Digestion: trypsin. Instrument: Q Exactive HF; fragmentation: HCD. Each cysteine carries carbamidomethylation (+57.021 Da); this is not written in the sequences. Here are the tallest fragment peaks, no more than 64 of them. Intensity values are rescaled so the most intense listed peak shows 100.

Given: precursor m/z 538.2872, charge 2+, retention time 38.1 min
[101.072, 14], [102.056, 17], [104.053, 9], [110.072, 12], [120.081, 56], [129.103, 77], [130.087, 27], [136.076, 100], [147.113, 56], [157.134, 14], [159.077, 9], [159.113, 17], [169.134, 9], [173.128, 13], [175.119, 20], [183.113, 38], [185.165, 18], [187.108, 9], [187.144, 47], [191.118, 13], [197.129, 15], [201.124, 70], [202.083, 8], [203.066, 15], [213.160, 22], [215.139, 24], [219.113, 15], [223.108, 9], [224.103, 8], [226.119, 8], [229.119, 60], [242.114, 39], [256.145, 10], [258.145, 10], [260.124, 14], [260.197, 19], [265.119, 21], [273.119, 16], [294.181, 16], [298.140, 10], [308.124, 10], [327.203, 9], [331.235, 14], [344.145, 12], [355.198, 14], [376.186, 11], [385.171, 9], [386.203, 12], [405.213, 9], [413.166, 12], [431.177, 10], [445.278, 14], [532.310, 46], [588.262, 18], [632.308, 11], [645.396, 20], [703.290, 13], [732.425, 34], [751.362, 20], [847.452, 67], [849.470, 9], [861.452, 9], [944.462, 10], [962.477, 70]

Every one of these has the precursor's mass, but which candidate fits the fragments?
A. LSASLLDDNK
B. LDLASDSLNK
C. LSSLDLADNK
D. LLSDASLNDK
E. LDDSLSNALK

Answer: E
Matched b and y ions stand at 4 for A, 4 for B, 4 for C, 3 for D and 12 for E.

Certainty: 0.99
Peak identities:
129.10 → y1-H2O
962.48 → y9
201.12 → a2
847.45 → y8
229.12 → b2
147.11 → y1
532.31 → y5
732.43 → y7
130.09 → y1-NH3
645.40 → y6
260.20 → y2
273.12 → int(SNA)
331.24 → y3
445.28 → y4
413.17 → b4-H2O
344.15 → b3
386.20 → int(LSNA)
258.15 → y5-NH3++
944.46 → y9-H2O
431.18 → b4